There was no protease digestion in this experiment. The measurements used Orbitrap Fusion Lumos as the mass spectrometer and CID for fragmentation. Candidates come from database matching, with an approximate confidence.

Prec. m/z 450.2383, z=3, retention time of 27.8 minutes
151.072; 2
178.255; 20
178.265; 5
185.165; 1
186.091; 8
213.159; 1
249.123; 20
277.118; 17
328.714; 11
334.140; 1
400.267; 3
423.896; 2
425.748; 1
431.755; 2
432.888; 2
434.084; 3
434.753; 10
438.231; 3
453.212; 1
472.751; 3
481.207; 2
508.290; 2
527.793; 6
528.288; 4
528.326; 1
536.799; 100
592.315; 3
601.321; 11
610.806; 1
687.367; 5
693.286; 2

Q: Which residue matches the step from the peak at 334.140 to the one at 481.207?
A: Difference 147.067, in line with phenylalanine (F) (residue mass 147.068).

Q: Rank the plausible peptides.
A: FEGFPDKQPRK [99%]

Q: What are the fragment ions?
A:
mz,ion
249.123,a2
277.118,b2
328.714,y5²⁺
334.140,b3
400.267,y3
425.748,y7-H2O²⁺
434.753,y7²⁺
453.212,a4
481.207,b4
508.290,y8²⁺
527.793,y9-H2O²⁺
528.288,y9-NH3²⁺
528.326,y4
536.799,y9²⁺
592.315,y10-H2O²⁺
601.321,y10²⁺
693.286,b6

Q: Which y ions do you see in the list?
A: y3, y4, y5, y7, y8, y9 and y10.

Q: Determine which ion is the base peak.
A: You are looking at y9²⁺ at m/z 536.799, which corresponds to the last 9 residues (GFPDKQPRK), charge 2+.